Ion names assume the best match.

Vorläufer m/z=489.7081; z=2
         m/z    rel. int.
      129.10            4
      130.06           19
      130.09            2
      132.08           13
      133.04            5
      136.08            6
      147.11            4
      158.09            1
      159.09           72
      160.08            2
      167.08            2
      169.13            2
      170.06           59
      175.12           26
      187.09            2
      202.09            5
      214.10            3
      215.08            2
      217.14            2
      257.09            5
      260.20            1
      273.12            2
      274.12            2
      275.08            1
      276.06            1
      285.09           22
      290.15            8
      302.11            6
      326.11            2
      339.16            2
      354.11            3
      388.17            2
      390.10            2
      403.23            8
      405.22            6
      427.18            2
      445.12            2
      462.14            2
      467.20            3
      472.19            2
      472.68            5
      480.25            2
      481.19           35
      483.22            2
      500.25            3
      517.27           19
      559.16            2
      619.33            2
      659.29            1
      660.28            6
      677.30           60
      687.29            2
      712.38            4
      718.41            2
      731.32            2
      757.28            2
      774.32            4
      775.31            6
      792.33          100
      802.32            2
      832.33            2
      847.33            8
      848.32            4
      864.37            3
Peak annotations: 133.04: Imm-C(cam), 158.09: y1-NH3, 159.09: Imm-W, 175.12: y1, 273.12: y2-NH3, 274.12: a2, 275.08: int. C(+57.02)N, 276.06: int. DC(+57.02), 290.15: y2, 302.11: b2, 339.16: y5^2, 388.17: int. C(+57.02)NL, 390.10: int. DC(+57.02)N, 403.23: y3, 462.14: b3, 481.19: precursor-NH3^2, 500.25: y4-NH3, 517.27: y4, 559.16: b4-NH3, 659.29: y5-H2O, 660.28: y5-NH3, 677.30: y5, 774.32: y6-H2O, 775.31: y6-NH3, 792.33: y6
Peptide call: WDC(+57.02)NLDR (confidence 99%)
Modifications: carbamidomethylation on C3
Monoisotopic mass: 977.4025 Da
Error: -0.9 ppm
Explained intensity: 63%
Backbone bonds with an ion: 6 of 6
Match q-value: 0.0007
From protein: P2X purinoceptor 4 (P2rx4, P51577)
Residues the ladder does not order: none

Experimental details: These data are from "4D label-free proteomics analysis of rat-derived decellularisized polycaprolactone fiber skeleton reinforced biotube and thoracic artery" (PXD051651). The material is from Rattus norvegicus. The sample: material: decellularized polycaprolactone fiber reinforced biotube. Protein cleavage by trypsin. The instrument in this experiment was Orbitrap Fusion; ions were fragmented by HCD.